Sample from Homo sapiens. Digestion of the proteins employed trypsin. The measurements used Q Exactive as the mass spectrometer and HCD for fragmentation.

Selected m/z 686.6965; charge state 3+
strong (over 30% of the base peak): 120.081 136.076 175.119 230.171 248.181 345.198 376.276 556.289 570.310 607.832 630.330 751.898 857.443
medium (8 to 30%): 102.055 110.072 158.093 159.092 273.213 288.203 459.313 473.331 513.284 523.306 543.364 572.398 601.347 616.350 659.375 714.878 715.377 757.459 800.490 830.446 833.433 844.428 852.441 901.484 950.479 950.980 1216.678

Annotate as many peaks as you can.
175.119 (y1), 556.289 (y4), 607.832 (y7++), 714.878 (y9++), 857.443 (y12++), 345.198 (b1), 630.330 (b4), 844.428 (b6), 601.347 (b7++), 751.898 (b9++), 833.433 (b10++), 158.093 (y1-NH3), 659.375 (internal-DK[+229.1629]W), 120.081 (F immonium), 136.076 (Y immonium), 159.092 (W immonium), 230.171 (tag ion), 715.377 (y9++ 13C)

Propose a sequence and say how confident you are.
* [+229.1629]-N[+0.9840]GIDVDK[+229.1629]WDYFAR - 99%

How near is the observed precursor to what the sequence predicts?
A theoretical m/z of 686.6947 puts the error at +2.6 ppm.